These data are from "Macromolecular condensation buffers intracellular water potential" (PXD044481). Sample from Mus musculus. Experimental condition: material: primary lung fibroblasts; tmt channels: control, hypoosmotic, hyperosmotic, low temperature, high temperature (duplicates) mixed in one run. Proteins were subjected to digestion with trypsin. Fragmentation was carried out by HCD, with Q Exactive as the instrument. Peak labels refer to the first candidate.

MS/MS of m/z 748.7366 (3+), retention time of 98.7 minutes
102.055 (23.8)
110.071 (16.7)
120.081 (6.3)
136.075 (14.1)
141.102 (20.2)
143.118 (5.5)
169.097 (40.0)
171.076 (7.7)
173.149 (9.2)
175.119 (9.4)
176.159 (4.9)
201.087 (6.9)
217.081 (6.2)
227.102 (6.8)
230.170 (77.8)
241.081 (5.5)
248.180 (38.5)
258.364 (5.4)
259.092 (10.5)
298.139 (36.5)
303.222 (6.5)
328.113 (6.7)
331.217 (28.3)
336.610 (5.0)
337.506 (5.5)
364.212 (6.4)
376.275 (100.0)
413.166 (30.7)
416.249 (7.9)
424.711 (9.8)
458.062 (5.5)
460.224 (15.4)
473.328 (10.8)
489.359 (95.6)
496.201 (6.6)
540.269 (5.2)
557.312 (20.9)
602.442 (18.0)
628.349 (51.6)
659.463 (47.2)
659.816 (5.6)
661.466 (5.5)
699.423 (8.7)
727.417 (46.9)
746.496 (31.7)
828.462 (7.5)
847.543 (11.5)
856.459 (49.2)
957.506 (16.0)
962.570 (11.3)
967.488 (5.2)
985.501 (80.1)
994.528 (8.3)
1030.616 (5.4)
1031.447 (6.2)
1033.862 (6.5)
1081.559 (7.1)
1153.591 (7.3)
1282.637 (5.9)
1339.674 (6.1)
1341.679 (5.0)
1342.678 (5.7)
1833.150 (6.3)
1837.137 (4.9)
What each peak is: 376.275 y1 +K(tmt) | 489.359 y2 +I | 602.442 y3 +I | 659.463 y4 +G | 746.496 y5 +S | 847.543 y6 +T | 962.570 y7 +D | 957.506 y16 2+ | 331.217 b1 +(tmt)-T | 557.312 b3 +PE | 628.349 b4 +A | 727.417 b5 +V | 856.459 b6 +E | 985.501 b7 +E | 1153.591 b9 +PA | 1282.637 b10 +E | 967.488 b7-H2O | 303.222 a1 | 699.423 a5 | 828.462 a6 | 141.102 int(PA-CO) | 169.097 int(PA) | 201.087 int(EA) | 217.081 int(DT) | 227.102 int(PE) | 241.081 int(EE-H2O) | 259.092 int(EE) | 298.139 int(PEA) | 413.166 int(PAED) | 102.055 imm. E | 230.170 whole tag
Best hit: (tmt)-TPEAVEEPAEDTSGIIK(tmt) 99%
Modifications: a TMT 6/10/11-plex tag on the N-terminus and a TMT 6/10/11-plex tag on K17; Elemental formula: C92[13C]8H164N20[15N]2O35; Theoretical neutral mass: 2243.1939 Da; Precursor error: -2.6 ppm; Backbone bonds with an ion: 14 of 16; Organism: Mus musculus